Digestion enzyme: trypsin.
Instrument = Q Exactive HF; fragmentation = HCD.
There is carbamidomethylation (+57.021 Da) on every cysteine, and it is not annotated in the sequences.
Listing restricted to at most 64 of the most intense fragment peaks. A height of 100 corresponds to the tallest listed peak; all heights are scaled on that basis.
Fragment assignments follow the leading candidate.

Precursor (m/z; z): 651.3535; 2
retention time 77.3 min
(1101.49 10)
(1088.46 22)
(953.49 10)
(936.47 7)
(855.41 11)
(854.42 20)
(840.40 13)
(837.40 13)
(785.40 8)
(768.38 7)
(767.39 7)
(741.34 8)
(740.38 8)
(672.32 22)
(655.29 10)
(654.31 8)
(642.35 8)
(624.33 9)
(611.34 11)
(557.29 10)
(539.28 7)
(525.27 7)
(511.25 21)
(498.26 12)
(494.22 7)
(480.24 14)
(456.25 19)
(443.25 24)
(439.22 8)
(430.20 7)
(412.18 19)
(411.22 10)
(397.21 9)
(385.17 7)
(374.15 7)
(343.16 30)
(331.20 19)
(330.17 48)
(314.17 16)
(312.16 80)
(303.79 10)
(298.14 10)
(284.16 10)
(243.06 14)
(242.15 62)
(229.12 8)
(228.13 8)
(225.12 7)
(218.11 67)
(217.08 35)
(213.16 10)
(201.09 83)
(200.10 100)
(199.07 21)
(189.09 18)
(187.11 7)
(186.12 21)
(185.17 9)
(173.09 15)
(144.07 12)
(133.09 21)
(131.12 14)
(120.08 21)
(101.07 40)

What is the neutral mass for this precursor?
(m/z − 1.00728) × 2 = 1300.692 Da.

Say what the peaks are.
y2-H2O 200.10
y2-NH3 201.09
b3-H2O 312.16
y2 218.11
internal LQ 242.15
b3 330.17
imm. Q 101.07
b2 217.08
internal LND 343.16
b4 443.25
b6 672.32
b2-H2O 199.07
b8-H2O 854.42
internal LLND 456.25
y3 331.20
a2 189.09
y3-NH3 314.17
b8-NH3 855.41
b6-NH3 655.29
internal VL 213.16
b5 557.29
b9-H2O 953.49
internal VL-CO 185.17
b7 785.40
b6-H2O 654.31
internal LN 228.13
p-H2O++ 642.35
internal DL 229.12
b7-NH3 768.38
internal SV 187.11
b7-H2O 767.39
internal NDLS 430.20
b5-H2O 539.28

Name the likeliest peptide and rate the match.
DTLLNDLSVLQA (99%)

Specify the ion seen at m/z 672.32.
The ion b6 gives the peak at m/z 672.32; it corresponds to the first 6 residues (DTLLND), charge 1+.

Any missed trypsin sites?
Count: 0.

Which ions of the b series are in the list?
b2, b3, b4, b5, b6 and b7.

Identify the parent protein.
Major antigen-like (LOC116302482, A0A6P8ILJ0, Actinia tenebrosa), residues 216 to 227.